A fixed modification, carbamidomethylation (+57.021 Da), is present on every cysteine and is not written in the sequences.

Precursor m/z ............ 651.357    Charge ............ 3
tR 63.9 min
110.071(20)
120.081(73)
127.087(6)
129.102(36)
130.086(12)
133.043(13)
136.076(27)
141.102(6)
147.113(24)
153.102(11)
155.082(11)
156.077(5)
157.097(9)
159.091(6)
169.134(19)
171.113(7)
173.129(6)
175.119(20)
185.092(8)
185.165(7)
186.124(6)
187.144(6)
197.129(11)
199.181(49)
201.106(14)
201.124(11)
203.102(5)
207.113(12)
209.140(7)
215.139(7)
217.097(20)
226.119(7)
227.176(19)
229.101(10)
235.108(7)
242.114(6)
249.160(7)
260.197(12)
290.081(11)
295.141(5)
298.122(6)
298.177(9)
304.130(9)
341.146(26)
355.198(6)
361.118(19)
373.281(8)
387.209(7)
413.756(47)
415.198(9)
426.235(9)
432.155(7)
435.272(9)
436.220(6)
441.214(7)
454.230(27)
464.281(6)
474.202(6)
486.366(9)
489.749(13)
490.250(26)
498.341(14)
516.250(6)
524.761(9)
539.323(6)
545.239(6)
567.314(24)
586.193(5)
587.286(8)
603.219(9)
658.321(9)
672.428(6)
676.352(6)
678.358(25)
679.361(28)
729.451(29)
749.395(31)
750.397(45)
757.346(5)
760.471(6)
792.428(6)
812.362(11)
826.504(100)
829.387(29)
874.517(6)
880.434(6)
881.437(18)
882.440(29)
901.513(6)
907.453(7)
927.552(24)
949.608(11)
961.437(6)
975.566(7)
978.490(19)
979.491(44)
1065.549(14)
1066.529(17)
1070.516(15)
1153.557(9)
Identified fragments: 147.113 is y(1) | 260.197 is y(2) | 373.281 is y(3) | 187.144 is y(3)^2 | 486.366 is y(4) | 672.428 is y(6) | 729.451 is y(7) | 826.504 is y(8) | 413.756 is y(8)^2 | 927.552 is y(9) | 464.281 is y(9)^2 | 227.176 is b(2) | 387.209 is b(3) | 516.250 is b(4) | 587.286 is b(5) | 658.321 is b(6) | 829.387 is b(8) | 129.102 is y(1)-18 | 130.086 is y(1)-17 | 812.362 is b(8)-17 | 199.181 is a(2) | 226.119 is int PGA | 298.177 is int PVT | 341.146 is int PGAD | 355.198 is int GPVT | 361.118 is int CEA | 432.155 is int CEAA | 454.230 is int PGADI | 474.202 is int ICEA | 567.314 is int PGADII | 133.043 is immonium C(cam)
Peptide call: LICEAANGPVTPGADIILK
How sure: firm, 99%
Backbone bonds with an ion: 14 of 18 | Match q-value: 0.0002

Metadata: Protease for the digest: trypsin. Instrument: Orbitrap Exploris 480, HCD.